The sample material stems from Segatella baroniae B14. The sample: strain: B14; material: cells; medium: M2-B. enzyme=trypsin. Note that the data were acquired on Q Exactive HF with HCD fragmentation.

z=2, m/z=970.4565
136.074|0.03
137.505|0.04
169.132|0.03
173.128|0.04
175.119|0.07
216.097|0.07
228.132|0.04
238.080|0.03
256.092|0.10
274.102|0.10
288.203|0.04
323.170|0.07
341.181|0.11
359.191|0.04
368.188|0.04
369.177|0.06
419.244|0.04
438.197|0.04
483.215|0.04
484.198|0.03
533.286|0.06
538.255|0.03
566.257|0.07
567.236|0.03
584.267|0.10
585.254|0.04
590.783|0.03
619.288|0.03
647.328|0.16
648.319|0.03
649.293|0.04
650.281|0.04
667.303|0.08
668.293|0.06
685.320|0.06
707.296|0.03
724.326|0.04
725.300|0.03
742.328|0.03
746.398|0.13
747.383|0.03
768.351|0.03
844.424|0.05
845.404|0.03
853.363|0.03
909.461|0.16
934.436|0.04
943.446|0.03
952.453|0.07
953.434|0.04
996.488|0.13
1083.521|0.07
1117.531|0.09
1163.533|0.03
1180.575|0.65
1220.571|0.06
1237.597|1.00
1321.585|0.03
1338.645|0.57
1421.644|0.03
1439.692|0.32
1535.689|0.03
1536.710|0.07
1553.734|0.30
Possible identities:
#1 EGSINTTGPSSYVNNMLR: 0.90
Molecular formula: C80H130N24O30S; Monoisotopic mass: 1938.9105 Da; Mass error: -6.2 ppm; Share of listed intensity explained: 75%; Cleavages seen: 15 of 17; Precursor neutral mass: 1938.898 Da; Order not fixed by the main ion series: E1-S3
What each peak is:
136.074|0.03 imm. Y
137.505|0.04 unknown
169.132|0.03 unknown
173.128|0.04 unknown
175.119|0.07 y1
216.097|0.07 internal NT
228.132|0.04 internal IN
238.080|0.03 unknown
256.092|0.10 b3-18
274.102|0.10 b3
288.203|0.04 y2
323.170|0.07 unknown
341.181|0.11 unknown
359.191|0.04 unknown
368.188|0.04 unknown
369.177|0.06 b4-18
419.244|0.04 y3
438.197|0.04 unknown
483.215|0.04 b5-18
484.198|0.03 b5-17
533.286|0.06 y4
538.255|0.03 unknown
566.257|0.07 unknown
567.236|0.03 unknown
584.267|0.10 b6-18
585.254|0.04 b6-17
590.783|0.03 unknown
619.288|0.03 unknown
647.328|0.16 y5
648.319|0.03 unknown
649.293|0.04 unknown
650.281|0.04 unknown
667.303|0.08 unknown
668.293|0.06 unknown
685.320|0.06 b7-18
707.296|0.03 unknown
724.326|0.04 unknown
725.300|0.03 unknown
742.328|0.03 b8-18
746.398|0.13 y6
747.383|0.03 unknown
768.351|0.03 unknown
844.424|0.05 unknown
845.404|0.03 unknown
853.363|0.03 unknown
909.461|0.16 y7
934.436|0.04 unknown
943.446|0.03 unknown
952.453|0.07 unknown
953.434|0.04 unknown
996.488|0.13 y8
1083.521|0.07 y9
1117.531|0.09 unknown
1163.533|0.03 unknown
1180.575|0.65 y10
1220.571|0.06 y11-17
1237.597|1.00 y11
1321.585|0.03 unknown
1338.645|0.57 y12
1421.644|0.03 unknown
1439.692|0.32 y13
1535.689|0.03 unknown
1536.710|0.07 y14-17
1553.734|0.30 y14